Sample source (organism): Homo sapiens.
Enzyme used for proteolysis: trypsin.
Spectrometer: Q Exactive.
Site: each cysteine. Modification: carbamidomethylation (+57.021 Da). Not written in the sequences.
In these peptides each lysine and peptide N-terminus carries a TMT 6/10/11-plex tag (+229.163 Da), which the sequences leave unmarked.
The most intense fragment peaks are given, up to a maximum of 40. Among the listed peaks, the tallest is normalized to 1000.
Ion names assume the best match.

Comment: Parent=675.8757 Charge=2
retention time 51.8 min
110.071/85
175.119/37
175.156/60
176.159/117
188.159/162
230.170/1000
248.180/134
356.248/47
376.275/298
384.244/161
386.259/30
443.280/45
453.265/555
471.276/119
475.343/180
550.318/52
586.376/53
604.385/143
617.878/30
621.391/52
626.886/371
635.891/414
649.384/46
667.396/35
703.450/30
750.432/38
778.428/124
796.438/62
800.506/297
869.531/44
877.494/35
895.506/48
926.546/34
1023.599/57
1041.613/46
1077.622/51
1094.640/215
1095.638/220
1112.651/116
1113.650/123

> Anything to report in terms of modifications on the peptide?
Yes, the peptide carries phosphorylation on S3.

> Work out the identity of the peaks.
376.28 y1 +K, 475.34 y2 +V, 604.39 y3 +E, 703.45 y4 +V, 800.51 y5 +P, 384.24 b2 +PG, 586.38 y3-H2O, 869.53 y6-H3PO4, 926.55 y7-H3PO4, 453.27 b3-H3PO4, 550.32 b4-H3PO4, 649.38 b5-H3PO4, 778.43 b6-H3PO4, 877.49 b7-H3PO4, 356.25 a2, 626.89 precursor-H3PO4^2, 230.17 tag ion

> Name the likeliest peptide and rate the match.
PGS(ph)PVEVK
How sure: 99%

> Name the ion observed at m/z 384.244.
The ion at m/z 384.244 is b2, corresponding to the first 2 residues (PG), charge 1+.